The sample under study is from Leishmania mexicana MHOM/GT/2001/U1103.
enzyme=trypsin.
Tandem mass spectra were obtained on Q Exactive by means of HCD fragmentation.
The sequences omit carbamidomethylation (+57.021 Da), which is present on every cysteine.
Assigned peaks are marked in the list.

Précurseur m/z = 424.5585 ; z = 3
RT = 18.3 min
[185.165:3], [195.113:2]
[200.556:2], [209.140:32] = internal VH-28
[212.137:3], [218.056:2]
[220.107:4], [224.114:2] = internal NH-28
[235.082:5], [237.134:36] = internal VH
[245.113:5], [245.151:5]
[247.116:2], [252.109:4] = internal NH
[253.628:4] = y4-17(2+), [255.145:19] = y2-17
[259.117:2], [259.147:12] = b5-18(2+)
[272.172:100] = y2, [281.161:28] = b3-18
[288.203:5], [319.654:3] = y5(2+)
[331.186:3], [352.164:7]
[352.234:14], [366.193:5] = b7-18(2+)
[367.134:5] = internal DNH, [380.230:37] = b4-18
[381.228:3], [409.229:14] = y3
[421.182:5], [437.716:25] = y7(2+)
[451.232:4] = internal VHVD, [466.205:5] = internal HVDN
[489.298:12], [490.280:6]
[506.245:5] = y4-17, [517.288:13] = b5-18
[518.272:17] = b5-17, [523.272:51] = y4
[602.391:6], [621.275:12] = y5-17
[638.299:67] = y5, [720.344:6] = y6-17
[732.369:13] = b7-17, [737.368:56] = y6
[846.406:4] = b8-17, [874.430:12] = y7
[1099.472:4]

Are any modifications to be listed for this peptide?
No reportable modification.

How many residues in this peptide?
11 amino acid residues.

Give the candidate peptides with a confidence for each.
#1 QGLVHVDNHPR, very strong

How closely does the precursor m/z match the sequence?
theoretical_mz=424.5583; error=+0.5 ppm.